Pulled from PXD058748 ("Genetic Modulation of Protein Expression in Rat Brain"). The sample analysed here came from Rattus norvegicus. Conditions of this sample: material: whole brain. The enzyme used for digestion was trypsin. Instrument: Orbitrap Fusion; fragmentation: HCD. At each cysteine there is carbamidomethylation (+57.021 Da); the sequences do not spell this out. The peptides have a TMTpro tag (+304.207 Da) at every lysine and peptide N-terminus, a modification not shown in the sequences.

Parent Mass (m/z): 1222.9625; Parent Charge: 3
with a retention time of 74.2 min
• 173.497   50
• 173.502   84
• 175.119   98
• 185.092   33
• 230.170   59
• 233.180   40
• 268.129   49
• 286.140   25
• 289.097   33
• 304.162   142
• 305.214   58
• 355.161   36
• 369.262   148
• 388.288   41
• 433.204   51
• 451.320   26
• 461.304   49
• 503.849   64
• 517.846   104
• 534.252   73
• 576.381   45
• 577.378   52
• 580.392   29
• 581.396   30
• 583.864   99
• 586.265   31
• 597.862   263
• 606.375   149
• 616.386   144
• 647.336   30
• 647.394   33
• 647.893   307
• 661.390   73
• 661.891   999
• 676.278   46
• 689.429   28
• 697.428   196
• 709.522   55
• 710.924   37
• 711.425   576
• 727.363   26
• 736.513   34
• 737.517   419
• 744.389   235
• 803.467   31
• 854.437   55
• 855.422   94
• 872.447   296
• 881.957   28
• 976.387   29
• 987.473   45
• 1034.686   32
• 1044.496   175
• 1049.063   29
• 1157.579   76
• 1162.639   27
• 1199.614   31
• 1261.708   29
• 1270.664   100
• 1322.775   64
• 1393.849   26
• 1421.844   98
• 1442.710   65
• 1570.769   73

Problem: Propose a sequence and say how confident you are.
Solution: KPSLCQVPSTSSTDGAGDLLGDQPLTEER - 99%

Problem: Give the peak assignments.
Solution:
661.891,b6++
711.425,b7++
737.517,b1
872.447,y7
597.862,b5++
744.389,y6
1044.496,y9
369.262,b1++
304.162,y2
517.846,b4++
1270.664,y11
175.119,y1
1421.844,b7
855.422,y7-NH3
1157.579,y10
534.252,y4
1570.769,y15
1442.710,y13
1322.775,b6
305.214,whole tag
709.522,a1
854.437,y7-H2O
433.204,y3
268.129,int(PST-H2O)
461.304,b3++
987.473,y8
289.097,int(CQ)
185.092,int(PS)
1034.686,b4
586.265,int(PSLCQ)
803.467,b9++
647.336,y5
1049.063,b14++
1393.849,a7
727.363,y6-NH3
286.140,int(PST)

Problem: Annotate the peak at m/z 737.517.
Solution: That's b1 at m/z 737.517, in other words the first residue (K), charge 1+.